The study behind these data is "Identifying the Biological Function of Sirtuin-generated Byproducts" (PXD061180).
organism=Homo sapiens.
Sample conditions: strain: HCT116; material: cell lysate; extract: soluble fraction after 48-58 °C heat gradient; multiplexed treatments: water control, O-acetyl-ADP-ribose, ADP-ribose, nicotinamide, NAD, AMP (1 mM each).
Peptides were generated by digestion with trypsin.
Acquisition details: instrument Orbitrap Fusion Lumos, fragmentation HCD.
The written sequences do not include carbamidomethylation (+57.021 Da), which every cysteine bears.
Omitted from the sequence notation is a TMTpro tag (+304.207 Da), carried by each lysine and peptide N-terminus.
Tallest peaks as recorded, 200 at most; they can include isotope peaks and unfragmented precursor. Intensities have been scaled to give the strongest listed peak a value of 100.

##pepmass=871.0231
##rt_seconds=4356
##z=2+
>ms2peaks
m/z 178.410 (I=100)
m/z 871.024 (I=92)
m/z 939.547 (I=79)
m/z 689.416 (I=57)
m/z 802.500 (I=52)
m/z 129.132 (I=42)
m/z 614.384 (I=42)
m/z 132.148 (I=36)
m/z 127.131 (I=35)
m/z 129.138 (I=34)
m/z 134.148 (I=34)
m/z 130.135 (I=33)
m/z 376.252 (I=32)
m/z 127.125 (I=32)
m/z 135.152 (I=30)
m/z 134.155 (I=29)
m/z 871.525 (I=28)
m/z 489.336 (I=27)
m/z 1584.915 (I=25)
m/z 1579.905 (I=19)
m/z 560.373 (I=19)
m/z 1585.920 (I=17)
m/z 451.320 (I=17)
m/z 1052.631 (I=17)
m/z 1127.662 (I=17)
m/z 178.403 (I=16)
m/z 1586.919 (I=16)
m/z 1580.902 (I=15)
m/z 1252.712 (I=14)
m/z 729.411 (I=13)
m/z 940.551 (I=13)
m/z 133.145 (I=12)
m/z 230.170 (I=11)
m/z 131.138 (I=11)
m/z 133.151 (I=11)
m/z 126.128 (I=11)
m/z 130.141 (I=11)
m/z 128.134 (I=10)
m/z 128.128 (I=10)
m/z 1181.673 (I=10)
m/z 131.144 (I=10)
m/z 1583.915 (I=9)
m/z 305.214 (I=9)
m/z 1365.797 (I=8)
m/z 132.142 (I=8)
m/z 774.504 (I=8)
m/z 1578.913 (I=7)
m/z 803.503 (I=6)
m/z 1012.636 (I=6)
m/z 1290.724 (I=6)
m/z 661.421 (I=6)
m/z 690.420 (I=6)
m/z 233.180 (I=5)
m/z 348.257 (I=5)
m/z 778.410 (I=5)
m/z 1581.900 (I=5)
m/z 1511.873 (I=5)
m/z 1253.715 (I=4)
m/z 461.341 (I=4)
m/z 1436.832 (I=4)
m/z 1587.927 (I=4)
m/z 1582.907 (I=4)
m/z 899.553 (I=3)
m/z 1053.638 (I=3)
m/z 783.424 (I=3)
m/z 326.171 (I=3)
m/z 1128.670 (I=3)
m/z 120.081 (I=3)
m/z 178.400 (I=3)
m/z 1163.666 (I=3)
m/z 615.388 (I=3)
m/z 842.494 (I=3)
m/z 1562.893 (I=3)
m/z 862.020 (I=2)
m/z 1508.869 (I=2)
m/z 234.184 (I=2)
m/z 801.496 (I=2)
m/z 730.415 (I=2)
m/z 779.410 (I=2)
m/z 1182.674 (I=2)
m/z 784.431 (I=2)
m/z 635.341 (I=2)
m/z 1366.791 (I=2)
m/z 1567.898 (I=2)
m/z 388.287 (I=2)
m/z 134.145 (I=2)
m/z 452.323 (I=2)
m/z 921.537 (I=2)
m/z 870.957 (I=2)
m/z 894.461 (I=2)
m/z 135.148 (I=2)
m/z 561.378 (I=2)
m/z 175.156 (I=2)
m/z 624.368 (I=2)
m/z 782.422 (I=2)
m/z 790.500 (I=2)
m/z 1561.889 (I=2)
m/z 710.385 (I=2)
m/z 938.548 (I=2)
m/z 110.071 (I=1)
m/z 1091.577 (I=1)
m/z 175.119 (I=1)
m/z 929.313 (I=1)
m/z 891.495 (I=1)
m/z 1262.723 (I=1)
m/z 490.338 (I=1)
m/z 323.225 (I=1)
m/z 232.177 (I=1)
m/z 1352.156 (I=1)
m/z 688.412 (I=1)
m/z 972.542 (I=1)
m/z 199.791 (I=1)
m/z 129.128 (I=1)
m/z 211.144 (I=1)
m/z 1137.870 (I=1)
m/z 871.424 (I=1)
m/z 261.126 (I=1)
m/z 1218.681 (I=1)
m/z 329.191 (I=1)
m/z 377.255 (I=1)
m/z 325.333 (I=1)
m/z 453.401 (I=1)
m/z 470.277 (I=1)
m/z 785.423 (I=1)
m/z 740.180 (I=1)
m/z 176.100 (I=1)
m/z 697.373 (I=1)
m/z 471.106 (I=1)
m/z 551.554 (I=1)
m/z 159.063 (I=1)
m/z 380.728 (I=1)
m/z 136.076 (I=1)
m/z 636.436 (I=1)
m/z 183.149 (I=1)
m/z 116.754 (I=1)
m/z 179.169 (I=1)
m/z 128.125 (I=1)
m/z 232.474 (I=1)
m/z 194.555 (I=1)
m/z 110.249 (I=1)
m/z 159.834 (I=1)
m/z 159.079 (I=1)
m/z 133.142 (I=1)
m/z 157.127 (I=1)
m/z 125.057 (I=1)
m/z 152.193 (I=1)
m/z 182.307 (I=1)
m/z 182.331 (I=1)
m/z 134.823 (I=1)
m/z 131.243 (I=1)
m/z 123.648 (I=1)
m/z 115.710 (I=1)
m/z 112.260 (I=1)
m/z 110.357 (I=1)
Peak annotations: tag reporter = 126.128, tag reporter = 127.125, tag reporter = 127.131, tag reporter = 128.125, tag reporter = 128.128, tag reporter = 128.134, tag reporter = 129.128, tag reporter = 129.132, tag reporter = 129.138, tag reporter = 130.135, tag reporter = 130.141, tag reporter = 131.138, tag reporter = 131.144, tag reporter = 132.142, tag reporter = 132.148, tag reporter = 133.142, tag reporter = 133.145, tag reporter = 133.151, tag reporter = 134.145, tag reporter = 134.148, tag reporter = 134.155, tag reporter = 135.148, tag reporter = 135.152, Y immonium = 136.076, int LP-CO = 183.149, int LP = 211.144, tag ion = 305.214, int PLD = 326.171, a1 = 348.257, b1 = 376.252, b1 iso1 = 377.255, y1 = 451.320, y1 iso1 = 452.323, a2 = 461.341, y5²⁺ = 470.277, b2 = 489.336, b2 iso1 = 490.338, b3 = 560.373, b3 iso1 = 561.378, y2 = 614.384, y2 iso1 = 615.388, a4 = 661.421, b4 = 689.416, b4 iso1 = 690.420, y3 = 729.411, y3 iso1 = 730.415, a5 = 774.504, b5 = 802.500, b5 iso1 = 803.503, y4 = 842.494, precursor-H2O²⁺ = 862.020, precursor²⁺ = 871.024, precursor²⁺ iso1 = 871.525, b6 = 899.553, y5-H2O = 921.537, y5 = 939.547, y5 iso1 = 940.551, b7 = 1012.636, y6 = 1052.631, y6 iso1 = 1053.638, b8 = 1127.662, b8 iso1 = 1128.670, y7-H2O = 1163.666, y7 = 1181.673, y7 iso1 = 1182.674, y8 = 1252.712, y8 iso1 = 1253.715, b9 = 1290.724, y9 = 1365.797, y9 iso1 = 1366.791
Putative peptide: AIAELPLDYK
Reliability: 99%
Runners-up: none
PTMs: only the fixed ones
Molecular formula: C69[13C]14H135N13[15N]4O22
Monoisotopic mass: 1740.0319 Da
Backbone bonds with an ion: 9 of 9
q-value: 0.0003
Taxon: Homo sapiens